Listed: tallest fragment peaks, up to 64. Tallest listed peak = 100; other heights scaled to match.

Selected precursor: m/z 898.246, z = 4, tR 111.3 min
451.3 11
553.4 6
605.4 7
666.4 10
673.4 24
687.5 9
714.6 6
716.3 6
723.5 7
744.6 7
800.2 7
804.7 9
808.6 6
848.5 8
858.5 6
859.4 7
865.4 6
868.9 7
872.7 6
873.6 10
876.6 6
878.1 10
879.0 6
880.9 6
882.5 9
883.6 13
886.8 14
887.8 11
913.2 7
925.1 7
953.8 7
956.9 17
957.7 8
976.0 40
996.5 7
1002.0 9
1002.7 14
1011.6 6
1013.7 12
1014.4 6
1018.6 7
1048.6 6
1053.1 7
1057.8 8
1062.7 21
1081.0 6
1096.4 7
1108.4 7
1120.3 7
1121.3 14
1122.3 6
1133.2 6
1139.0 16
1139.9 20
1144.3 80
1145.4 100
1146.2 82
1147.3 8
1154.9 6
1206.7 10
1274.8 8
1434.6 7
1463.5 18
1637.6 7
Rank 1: [TMTpro]-TFIGPGGNMPGYLRPETAQGIFLNFK[TMTpro]R
Assignment confidence: 90%
Modified residues: a TMTpro tag on the N-terminus and a TMTpro tag on K26
Monoisotopic mass: 3588.9525 Da
Bonds covered: 8 of 26
Protein: Glycine--tRNA ligase (GARS1, P41250)
Location: 284-310
Protein's organism: Homo sapiens
Annotated peaks: y13 2+ = 913.2 | y18 2+ = 1206.7 | y18 3+ = 804.7 | y23 3+ = 956.9 | y26 3+ = 1062.7 | b2 = 553.4 | b3 = 666.4 | b4 = 723.5 | b8 = 1048.6 | b14 2+ = 883.6 | b16 2+ = 996.5 | b6-H2O = 859.4

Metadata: Taxonomy: Homo sapiens. The sample: strain: HEK293T; material: cultured cells; extract: AHA-labelled newly synthesized proteins, streptavidin enrichment. Protease: trypsin. Fragmentation was carried out by CID, with Orbitrap Fusion Lumos as the instrument. Low-resolution MS/MS; allow 0.5 m/z on fragment masses.